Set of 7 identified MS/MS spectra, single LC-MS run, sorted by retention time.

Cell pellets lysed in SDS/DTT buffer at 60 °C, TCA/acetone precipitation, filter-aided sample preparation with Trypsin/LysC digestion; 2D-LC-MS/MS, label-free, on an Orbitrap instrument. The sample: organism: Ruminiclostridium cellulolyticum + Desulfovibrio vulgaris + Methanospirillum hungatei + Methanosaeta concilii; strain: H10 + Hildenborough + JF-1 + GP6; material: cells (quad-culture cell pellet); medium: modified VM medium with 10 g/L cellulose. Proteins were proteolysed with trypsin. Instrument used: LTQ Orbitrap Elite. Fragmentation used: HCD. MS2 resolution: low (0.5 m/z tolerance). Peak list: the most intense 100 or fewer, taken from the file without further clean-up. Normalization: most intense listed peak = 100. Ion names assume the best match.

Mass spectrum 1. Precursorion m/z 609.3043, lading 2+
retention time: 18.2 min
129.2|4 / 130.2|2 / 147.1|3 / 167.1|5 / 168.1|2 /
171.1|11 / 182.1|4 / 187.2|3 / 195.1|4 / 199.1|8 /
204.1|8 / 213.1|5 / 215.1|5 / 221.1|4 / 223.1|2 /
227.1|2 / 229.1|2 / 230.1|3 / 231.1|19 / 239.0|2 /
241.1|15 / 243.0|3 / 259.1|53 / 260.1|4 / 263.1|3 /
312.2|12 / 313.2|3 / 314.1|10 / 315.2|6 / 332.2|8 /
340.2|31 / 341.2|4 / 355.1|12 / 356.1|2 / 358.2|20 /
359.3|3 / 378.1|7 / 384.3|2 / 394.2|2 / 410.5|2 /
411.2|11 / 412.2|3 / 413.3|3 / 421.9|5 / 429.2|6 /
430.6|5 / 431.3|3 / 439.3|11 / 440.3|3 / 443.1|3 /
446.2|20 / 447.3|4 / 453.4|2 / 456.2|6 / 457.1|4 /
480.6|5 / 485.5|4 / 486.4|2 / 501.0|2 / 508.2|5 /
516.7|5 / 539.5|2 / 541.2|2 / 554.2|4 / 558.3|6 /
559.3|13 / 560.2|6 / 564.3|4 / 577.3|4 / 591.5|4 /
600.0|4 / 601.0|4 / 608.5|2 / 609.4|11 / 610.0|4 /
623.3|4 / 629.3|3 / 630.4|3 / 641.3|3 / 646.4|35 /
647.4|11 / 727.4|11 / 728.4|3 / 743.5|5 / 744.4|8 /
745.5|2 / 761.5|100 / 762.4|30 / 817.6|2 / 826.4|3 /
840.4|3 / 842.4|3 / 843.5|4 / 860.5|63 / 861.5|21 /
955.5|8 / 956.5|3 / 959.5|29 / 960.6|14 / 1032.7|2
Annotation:
y1	147.1
y2	204.1
y3	332.2
y4	446.2
y5	559.3
y6	646.4
y7	761.5
y8	860.5
y9	959.5
b2	259.1
b3	358.2
y2-NH3	187.2
y3-H2O	314.1
y6-NH3	629.3
y7-H2O	743.5
y8-H2O	842.4
b2-H2O	241.1
b3-H2O	340.2
b4-H2O	439.3
b5-H2O	554.2
b6-H2O	641.3
a2	231.1
b3 13C	359.3
b4-H2O 13C	440.3
y4 13C	447.3
y5 13C	560.2
y6 13C	647.4
y7 13C	762.4
y8 13C	861.5
y9 13C	960.6
Candidate: EEVVDSLNQGK
Confidence: 99%

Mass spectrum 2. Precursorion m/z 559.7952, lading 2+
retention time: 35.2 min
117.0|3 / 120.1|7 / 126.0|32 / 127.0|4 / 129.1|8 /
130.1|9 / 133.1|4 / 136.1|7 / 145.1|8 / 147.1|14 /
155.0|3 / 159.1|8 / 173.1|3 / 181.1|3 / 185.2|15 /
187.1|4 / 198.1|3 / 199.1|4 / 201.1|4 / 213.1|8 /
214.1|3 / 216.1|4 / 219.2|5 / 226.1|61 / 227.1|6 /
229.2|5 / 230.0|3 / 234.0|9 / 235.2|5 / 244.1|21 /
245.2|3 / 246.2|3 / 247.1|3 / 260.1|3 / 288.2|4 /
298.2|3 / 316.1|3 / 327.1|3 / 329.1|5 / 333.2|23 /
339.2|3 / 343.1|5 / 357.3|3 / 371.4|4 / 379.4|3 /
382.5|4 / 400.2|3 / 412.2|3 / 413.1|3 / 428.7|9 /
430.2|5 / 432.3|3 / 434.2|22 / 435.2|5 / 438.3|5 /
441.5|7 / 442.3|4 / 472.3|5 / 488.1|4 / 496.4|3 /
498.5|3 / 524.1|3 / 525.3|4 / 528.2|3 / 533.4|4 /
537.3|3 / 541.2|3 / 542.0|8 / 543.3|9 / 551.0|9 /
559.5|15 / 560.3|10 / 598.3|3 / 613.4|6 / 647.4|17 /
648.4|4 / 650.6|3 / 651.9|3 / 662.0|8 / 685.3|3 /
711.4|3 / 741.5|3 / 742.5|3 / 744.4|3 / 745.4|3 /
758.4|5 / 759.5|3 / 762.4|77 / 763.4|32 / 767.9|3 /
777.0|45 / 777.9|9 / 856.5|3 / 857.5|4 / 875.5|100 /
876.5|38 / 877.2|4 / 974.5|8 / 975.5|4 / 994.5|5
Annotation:
y1	147.1
y2	333.2
y3	434.2
y4	533.4
y5	647.4
y6	762.4
y7	875.5
y8	974.5
b2	145.1
b3	244.1
b4	357.3
b5	472.3
b7	685.3
y1-H2O	129.1
y1-NH3	130.1
y6-H2O	744.4
y7-H2O	857.5
b3-H2O	226.1
b4-H2O	339.2
a2	117.0
a3	216.1
precursor-H2O++	551.0
imm(W)	159.1
y3 13C	435.2
y5 13C	648.4
y6 13C	763.4
y7 13C	876.5
y8 13C	975.5
Candidate: GSVLDNVTWK
Confidence: 99%

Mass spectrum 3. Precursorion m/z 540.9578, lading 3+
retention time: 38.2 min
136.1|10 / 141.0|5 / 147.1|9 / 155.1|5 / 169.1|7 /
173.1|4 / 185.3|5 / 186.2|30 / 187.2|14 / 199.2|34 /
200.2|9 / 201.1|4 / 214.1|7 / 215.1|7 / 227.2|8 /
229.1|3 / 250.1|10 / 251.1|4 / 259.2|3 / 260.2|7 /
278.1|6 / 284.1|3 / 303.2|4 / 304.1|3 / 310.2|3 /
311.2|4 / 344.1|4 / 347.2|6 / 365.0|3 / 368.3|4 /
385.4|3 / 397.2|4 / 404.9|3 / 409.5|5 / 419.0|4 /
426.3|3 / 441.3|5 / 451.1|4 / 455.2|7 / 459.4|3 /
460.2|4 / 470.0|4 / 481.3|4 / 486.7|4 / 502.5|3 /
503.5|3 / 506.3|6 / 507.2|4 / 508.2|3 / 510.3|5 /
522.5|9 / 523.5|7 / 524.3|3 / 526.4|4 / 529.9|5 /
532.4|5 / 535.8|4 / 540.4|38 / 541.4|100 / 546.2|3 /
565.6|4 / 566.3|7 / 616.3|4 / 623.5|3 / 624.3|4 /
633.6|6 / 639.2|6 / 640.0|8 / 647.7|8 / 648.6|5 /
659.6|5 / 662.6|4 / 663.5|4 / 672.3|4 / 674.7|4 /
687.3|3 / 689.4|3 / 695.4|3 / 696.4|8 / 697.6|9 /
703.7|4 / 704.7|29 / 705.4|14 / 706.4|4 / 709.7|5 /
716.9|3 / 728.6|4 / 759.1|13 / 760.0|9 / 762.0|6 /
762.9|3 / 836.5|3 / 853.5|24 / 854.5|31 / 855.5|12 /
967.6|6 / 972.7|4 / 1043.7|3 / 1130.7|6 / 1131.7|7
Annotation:
y1	147.1
y2	260.2
y6	728.6
y8	972.7
y8++	486.7
y9	1043.7
y9++	522.5
y10	1130.7
y11++	647.7
y12++	704.7
b2	214.1
b3-H2O	310.2
a2	186.2
imm(Y)	136.1
Candidate: NVNYSADEINKILK
Confidence: 99%

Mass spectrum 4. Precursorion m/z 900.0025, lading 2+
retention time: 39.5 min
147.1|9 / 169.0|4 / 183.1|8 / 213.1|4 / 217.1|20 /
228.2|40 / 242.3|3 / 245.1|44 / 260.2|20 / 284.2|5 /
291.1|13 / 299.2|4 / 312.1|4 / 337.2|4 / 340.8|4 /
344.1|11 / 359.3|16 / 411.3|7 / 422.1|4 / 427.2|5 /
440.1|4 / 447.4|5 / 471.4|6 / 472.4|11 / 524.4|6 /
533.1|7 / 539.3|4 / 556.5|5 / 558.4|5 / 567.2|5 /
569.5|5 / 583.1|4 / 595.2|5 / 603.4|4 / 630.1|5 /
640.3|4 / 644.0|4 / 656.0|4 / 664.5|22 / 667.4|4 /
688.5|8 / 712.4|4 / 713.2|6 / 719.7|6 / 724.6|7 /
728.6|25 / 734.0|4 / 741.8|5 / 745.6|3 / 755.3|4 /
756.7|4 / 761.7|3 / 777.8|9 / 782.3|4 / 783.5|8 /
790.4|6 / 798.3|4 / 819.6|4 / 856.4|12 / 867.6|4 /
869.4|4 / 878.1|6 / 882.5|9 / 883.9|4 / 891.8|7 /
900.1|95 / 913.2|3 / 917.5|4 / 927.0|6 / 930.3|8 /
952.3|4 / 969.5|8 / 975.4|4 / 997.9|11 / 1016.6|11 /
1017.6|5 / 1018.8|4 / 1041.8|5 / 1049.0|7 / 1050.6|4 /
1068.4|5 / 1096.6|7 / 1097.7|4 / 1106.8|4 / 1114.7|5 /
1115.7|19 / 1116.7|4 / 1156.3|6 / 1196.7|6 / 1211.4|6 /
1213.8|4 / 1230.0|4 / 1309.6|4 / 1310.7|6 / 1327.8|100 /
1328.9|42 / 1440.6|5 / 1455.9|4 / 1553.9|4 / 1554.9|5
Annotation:
y1	147.1
y2	260.2
y3	359.3
y6	688.5
y8	917.5
y9	1016.6
y10	1115.7
y10++	558.4
y12	1327.8
y13	1455.9
y13++	728.6
y14	1554.9
y14++	777.8
b2	245.1
b3	344.1
b7	783.5
b8	882.5
y2-H2O	242.3
b6-NH3	667.4
a2	217.1
y4 or b4	472.4
y12++ or b12++	664.5
y9 13C	1017.6
y10 13C	1116.7
y12 13C	1328.9
Candidate: IMVKPDVVNDTDIVLK
Confidence: 99%

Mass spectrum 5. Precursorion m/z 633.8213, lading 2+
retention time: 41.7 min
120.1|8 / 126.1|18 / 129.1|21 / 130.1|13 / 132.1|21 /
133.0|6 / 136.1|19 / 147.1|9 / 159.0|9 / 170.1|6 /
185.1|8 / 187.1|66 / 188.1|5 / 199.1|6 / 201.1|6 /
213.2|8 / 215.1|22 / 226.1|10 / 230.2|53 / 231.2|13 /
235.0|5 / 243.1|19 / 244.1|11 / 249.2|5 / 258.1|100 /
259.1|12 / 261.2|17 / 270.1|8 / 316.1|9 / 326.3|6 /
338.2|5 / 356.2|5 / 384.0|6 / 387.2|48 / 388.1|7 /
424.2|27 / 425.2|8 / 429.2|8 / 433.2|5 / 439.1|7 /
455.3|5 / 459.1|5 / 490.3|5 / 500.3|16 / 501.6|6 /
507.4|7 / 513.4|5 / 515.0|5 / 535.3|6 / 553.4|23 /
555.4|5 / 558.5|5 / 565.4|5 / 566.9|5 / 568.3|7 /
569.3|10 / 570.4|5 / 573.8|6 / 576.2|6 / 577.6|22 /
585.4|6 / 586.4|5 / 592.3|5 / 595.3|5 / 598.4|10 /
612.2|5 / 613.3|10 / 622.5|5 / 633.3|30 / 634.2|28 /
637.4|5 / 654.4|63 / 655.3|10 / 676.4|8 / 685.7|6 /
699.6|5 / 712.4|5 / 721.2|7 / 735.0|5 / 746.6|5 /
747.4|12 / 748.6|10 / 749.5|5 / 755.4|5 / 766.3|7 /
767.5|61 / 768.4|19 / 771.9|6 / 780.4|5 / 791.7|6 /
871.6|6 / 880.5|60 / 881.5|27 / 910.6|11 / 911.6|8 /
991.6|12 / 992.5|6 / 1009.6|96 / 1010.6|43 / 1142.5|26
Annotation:
y1	147.1
y2	261.2
y3	424.2
y4	553.4
y5	654.4
y6	767.5
y7	880.5
y8	1009.6
y9++	598.4
b2	258.1
b3	387.2
b4	500.3
b5	613.3
y1-H2O	129.1
y2-H2O	243.1
y4-H2O	535.3
y5-NH3	637.4
y8-H2O	991.6
b5-H2O	595.3
a2	230.2
a5	585.4
imm(Y)	136.1
imm(W)	159.0
b3 13C	388.1
y3 13C	425.2
y5 13C	655.3
y6 13C	768.4
y7 13C	881.5
y8 13C	1010.6
Candidate: AWELLTEYNK
Confidence: 99%

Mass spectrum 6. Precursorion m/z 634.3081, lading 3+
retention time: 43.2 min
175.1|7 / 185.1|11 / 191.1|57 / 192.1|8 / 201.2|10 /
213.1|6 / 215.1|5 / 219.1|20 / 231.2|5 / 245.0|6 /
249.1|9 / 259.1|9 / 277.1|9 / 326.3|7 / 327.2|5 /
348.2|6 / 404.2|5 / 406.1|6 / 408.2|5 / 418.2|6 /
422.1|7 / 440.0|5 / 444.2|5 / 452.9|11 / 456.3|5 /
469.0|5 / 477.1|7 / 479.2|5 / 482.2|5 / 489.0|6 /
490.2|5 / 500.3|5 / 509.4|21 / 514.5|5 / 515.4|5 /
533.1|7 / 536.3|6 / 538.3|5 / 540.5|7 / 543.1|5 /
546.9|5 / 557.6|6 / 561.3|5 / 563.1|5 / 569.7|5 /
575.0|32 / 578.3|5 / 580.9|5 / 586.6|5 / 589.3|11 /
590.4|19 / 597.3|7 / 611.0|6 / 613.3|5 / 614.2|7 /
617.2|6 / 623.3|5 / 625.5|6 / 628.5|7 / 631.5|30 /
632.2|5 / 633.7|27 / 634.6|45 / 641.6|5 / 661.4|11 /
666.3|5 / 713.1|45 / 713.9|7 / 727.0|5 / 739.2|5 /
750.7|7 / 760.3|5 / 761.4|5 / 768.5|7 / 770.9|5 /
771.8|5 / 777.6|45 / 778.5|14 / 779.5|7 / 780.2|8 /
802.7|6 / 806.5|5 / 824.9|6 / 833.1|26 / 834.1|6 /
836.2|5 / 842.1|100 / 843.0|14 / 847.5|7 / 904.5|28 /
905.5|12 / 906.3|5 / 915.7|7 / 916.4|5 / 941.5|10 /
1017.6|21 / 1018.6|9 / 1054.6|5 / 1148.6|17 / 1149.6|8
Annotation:
y1	175.1
y3	418.2
y5	661.4
y7	847.5
y8	904.5
y8++	452.9
y9	1017.6
y9++	509.4
y10	1148.6
y10++	575.0
y11++	631.5
y12++	713.1
y13++	777.6
y14++	842.1
b2	219.1
b3	348.2
b9	1054.6
y14-H2O++	833.1
b2-H2O	201.2
a2	191.1
y8 13C	905.5
y9 13C	1018.6
y10 13C	1149.6
Candidate: AFEEYLMLGSVKDNER
Confidence: 99%

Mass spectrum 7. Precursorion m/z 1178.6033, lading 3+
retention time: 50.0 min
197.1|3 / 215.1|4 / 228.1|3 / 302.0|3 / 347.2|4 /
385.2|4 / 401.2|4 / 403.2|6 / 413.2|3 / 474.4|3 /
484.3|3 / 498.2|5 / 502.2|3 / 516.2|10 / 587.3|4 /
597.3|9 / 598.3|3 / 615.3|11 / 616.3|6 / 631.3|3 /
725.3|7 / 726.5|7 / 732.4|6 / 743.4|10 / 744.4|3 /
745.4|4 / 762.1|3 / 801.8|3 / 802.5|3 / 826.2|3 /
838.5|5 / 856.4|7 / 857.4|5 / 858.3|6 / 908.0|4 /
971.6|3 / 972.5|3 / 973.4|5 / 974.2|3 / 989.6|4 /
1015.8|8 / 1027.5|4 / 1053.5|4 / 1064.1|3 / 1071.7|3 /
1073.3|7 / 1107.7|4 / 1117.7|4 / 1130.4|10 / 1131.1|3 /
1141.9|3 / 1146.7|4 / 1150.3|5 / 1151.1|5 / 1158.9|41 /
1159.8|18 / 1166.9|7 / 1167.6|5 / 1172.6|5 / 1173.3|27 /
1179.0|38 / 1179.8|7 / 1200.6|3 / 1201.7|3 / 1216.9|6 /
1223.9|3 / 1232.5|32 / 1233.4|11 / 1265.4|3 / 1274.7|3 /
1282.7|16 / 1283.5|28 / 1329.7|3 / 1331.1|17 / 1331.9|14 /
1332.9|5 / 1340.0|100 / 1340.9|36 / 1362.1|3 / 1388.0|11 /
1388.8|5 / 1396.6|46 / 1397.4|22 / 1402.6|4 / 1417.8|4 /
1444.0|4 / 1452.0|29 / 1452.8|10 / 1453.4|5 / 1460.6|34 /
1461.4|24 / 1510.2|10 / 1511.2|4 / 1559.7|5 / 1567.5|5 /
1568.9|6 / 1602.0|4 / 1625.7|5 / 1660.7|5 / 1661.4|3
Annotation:
y3	347.2
y7	732.4
y9	989.6
y10	1117.7
y12	1329.7
y15	1602.0
y20++	1073.3
y21++	1130.4
y22++	1158.9
y23++	1232.5
y24++	1282.7
y25++	1340.0
y26++	1396.6
y27++	1460.6
y28++	1510.2
y29++	1567.5
b2	215.1
b4	401.2
b5	516.2
b6	615.3
b7	743.4
b8	856.4
b2-H2O	197.1
b5-H2O	498.2
b6-H2O	597.3
b7-H2O	725.3
b8-H2O	838.5
b10-H2O	1053.5
y25-H2O++ or y25-NH3++	1331.1
b6-H2O 13C	598.3
b6 13C	616.3
Candidate: LTADDVQINTFGNDSEVLNASIVKQEGNTLTVK
Confidence: 99%